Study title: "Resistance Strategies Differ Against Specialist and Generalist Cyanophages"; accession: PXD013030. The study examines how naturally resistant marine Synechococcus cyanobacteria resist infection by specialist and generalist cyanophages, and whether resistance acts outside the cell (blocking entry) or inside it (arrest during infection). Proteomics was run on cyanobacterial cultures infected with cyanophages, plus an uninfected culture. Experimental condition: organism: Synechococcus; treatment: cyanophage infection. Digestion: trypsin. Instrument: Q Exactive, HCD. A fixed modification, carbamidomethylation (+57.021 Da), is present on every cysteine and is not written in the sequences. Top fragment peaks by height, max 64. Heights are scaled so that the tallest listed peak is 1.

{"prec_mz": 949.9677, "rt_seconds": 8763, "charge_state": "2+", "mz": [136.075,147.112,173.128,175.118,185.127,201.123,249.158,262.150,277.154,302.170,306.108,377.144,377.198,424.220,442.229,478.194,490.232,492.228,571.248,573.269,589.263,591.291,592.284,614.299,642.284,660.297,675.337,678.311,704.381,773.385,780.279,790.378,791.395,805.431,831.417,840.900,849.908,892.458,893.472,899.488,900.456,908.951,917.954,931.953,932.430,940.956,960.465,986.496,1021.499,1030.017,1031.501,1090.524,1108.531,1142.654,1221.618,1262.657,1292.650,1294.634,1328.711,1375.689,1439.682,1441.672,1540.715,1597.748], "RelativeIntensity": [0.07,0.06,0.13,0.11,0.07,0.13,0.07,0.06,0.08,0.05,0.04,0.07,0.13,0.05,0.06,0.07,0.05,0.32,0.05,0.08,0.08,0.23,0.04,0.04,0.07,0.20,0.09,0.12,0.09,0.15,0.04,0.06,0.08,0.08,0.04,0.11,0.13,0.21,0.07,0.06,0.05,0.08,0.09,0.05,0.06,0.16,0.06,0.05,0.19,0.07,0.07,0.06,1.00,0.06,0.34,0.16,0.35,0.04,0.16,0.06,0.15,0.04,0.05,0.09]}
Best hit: SLTGTM[+15.9949]AISESTLVDTEK
P(correct): 0.99
Modifications: oxidation on M6
Mass error: +1.0 ppm
Cleavages seen: 14 of 17
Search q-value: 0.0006
Order not fixed by the main ion series: S1-L2, G4-T5, T16-E17
Peak labels:
147.112,y1
173.128,a2
185.127,int AI
201.123,b2
302.170,b3
306.108,int GTM[+15.9949]
377.198,y3
442.229,b5-H2O
492.228,y4
589.263,b6-H2O
591.291,y5
660.297,b7-H2O
678.311,b7
704.381,y6
773.385,b8-H2O
790.378,y15-H2O(2+)
791.395,b8
805.431,y7
840.900,y16-H2O(2+)
849.908,y16(2+)
892.458,y8
940.956,precursor-H2O(2+)
1021.499,y9
1090.524,y10-H2O
1108.531,y10
1221.618,y11
1292.650,y12
1375.689,y13-CH4SO
1439.682,y13
1597.748,y15